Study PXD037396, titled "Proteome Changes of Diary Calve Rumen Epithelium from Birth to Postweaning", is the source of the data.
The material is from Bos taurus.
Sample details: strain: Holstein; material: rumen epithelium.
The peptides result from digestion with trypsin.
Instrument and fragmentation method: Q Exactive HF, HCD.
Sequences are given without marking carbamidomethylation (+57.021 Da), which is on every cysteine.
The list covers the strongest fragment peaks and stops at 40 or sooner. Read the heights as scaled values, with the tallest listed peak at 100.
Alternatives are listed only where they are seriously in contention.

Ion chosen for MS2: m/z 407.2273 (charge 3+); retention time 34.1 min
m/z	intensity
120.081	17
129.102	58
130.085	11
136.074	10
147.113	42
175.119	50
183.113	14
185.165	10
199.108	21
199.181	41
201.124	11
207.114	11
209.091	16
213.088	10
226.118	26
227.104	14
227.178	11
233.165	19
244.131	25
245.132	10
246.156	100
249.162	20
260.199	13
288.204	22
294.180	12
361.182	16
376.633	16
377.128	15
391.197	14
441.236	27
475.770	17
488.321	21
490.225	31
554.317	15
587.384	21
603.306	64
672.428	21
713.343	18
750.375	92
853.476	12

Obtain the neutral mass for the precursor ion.
It is 1218.660 Da, since (m/z − 1.00728) × 3 gives that value.

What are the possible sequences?
LLDKFIEDAR, probability 99%

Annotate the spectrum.
175.119 -> y1, 246.156 -> y2, 361.182 -> y3, 490.225 -> y4, 603.306 -> y5, 750.375 -> y6, 227.178 -> b2, 199.181 -> a2, 391.197 -> int(DKF), 120.081 -> imm. F

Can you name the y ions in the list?
y1, y2, y3, y4, y5 and y6.